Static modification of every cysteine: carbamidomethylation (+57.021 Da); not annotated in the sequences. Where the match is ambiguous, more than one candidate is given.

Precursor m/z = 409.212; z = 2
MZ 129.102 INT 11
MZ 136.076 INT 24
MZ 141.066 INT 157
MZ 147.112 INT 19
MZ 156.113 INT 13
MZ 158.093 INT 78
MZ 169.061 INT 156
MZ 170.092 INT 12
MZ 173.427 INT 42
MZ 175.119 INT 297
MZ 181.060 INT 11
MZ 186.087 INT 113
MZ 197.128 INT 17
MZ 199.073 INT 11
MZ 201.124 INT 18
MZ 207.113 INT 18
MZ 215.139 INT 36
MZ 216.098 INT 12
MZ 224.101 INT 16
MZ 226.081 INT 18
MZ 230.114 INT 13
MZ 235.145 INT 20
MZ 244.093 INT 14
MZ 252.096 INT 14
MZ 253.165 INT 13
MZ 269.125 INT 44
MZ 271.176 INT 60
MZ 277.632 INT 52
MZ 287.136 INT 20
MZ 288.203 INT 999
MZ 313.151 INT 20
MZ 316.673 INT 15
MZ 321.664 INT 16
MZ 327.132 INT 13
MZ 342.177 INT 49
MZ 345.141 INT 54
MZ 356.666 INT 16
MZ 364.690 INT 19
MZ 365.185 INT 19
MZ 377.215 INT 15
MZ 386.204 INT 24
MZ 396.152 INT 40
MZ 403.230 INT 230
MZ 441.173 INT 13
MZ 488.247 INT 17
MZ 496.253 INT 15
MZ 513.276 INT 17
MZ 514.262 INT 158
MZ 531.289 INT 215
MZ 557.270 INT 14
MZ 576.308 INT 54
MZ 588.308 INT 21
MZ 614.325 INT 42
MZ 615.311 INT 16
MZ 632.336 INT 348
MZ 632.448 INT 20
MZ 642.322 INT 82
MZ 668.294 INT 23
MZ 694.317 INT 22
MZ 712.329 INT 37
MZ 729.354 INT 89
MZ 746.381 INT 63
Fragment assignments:
175.12	y1 +R
288.20	y2 +L
403.23	y3 +D
531.29	y4 +Q
632.34	y5 +T
316.67	y5 2+
746.38	y6 +N
186.09	b2 +AN
287.14	b3 +T
271.18	y2-NH3
386.20	y3-NH3
513.28	y4-H2O
514.26	y4-NH3
614.33	y5-H2O
615.31	y5-NH3
729.35	y6-NH3
364.69	y6-H2O 2+
169.06	b2-NH3
269.13	b3-H2O
158.09	a2
216.10	int. NT
230.11	int. TQ
244.09	int. QD
327.13	int. TQD-H2O
345.14	int. TQD
Sequence: ANTQDLR
Certainty: confident, 99%
Elemental formula: C32H56N12O13 | Cleavages seen: 6 of 6 | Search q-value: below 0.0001 | From protein: Rho-associated protein kinase 1 (ROCK1, Q13464) | Organism: Homo sapiens | Order not shown by the fragments: none

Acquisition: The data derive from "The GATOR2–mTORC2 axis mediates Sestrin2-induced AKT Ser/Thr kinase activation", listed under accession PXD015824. The material is from Homo sapiens. Digestion: trypsin. Instrument used: Orbitrap Fusion. Fragmentation used: HCD.